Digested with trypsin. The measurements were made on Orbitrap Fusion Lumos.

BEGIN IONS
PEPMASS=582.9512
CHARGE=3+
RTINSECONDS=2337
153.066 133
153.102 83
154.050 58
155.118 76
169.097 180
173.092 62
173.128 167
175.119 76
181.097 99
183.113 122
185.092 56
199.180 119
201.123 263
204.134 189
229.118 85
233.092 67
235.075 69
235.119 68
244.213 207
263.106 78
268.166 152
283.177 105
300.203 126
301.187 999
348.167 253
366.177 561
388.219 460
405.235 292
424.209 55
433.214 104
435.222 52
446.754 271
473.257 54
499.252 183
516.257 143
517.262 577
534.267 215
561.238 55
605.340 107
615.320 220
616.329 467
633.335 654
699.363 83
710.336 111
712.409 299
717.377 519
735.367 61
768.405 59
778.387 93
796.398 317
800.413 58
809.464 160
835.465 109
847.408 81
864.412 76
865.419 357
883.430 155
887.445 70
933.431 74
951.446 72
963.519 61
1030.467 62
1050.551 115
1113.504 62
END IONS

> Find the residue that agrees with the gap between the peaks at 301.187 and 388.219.
Delta = 87.032; match: serine (S) (residue mass 87.032).

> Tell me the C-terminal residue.
K = lysine.

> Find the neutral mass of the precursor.
By the relation M = (m/z − 1.00728) × 3, M is 1745.832 Da.

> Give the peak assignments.
y2 +GK 204.134; y3 +P 301.187; y4 +S 388.219; y5 +E 517.262; y6 +V 616.329; y7 +T 717.377; y8 +M(+15.99) 864.412; y9 +S 951.446; b2 +EV 229.118; b3 +H 366.177; b5 +PA 534.267; b6 +V 633.335; b7 +Y 796.398; b8 +S 883.430; b9 +M(+15.99) 1030.467; y3-H2O 283.177; y5-H2O 499.252; y7-H2O 699.363; y8-CH4SO 800.413; y9-CH4SO 887.445; y9-H2O 933.431; b3-H2O 348.167; b5-H2O 516.257; b6-H2O 615.320; b7-H2O 778.387; b8-H2O 865.419; b8-H2O²⁺ 433.214; b10-H2O 1113.504; a2 201.123; a6 605.340; a7 768.405; internal PA 169.097; internal SP 185.092; internal SM(+15.99) 235.075; internal HP 235.119; internal PAV 268.166

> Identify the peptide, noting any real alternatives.
EVHPAVYSM(+15.99)TVESPGK
Assignment confidence: near certain, 99%

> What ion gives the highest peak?
The annotation at m/z 301.187 is y3, which stands for the last 3 residues (PGK), charge 1+.

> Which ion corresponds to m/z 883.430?
The peak at m/z 883.430 is b8: the first 8 residues (EVHPAVYS), charge 1+.

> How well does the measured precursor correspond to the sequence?
Theoretical m/z 582.9504; mass error +1.3 ppm.

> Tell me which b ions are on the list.
b2, b3, b5, b6, b7, b8 and b9.